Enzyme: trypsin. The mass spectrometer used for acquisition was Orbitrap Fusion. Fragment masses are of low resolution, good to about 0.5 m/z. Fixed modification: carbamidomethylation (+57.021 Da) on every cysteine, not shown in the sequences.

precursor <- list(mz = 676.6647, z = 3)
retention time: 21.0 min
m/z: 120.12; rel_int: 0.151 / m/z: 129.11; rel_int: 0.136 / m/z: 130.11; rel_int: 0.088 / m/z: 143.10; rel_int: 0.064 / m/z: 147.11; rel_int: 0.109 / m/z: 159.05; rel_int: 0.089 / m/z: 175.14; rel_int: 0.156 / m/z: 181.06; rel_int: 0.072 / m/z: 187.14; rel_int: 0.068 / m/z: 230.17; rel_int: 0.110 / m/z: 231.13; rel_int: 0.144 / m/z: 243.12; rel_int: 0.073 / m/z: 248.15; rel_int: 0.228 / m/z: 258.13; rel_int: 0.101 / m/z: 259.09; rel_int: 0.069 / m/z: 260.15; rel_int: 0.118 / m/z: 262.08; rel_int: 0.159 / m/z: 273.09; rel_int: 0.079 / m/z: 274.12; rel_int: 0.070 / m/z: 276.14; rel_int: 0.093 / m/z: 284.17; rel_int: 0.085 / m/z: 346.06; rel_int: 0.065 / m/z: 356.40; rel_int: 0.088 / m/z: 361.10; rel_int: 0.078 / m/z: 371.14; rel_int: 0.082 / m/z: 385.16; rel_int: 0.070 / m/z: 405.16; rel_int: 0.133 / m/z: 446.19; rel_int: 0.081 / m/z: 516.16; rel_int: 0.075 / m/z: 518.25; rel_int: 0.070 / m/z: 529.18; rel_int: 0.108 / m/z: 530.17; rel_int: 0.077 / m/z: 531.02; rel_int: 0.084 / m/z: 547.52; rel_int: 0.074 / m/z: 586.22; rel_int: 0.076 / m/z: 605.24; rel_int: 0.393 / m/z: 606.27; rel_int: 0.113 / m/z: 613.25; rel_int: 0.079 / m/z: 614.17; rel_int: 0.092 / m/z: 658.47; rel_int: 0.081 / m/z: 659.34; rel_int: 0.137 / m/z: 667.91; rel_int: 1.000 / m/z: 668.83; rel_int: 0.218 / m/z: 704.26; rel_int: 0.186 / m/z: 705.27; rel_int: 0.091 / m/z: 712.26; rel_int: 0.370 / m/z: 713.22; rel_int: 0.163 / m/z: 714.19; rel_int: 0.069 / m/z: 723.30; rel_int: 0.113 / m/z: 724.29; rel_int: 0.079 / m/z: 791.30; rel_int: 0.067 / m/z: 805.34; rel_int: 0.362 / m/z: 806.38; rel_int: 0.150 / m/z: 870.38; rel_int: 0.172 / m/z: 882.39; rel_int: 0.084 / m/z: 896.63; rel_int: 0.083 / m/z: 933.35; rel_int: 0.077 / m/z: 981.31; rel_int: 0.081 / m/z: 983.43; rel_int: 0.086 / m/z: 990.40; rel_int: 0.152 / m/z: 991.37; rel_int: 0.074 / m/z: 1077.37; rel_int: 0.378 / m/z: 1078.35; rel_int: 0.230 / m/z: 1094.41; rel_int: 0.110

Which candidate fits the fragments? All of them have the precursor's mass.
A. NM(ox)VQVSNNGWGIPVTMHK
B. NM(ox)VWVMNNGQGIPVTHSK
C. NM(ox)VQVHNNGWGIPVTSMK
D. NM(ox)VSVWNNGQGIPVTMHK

Answer: D, NM(ox)VSVWNNGQGIPVTMHK. b and y ions matched in the spectrum: 9 for A, 6 for B, 3 for C and 11 for D.

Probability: 99%
Peak assignments:
* 129.11 = y1-H2O
* 147.11 = y1
* 159.05 = immonium W
* 262.08 = b2
* 284.17 = y2
* 361.10 = b3
* 516.16 = y4
* 529.18 = b5-H2O
* 712.26 = y6
* 713.22 = y6 M+1
* 791.30 = y14²⁺
* 882.39 = y8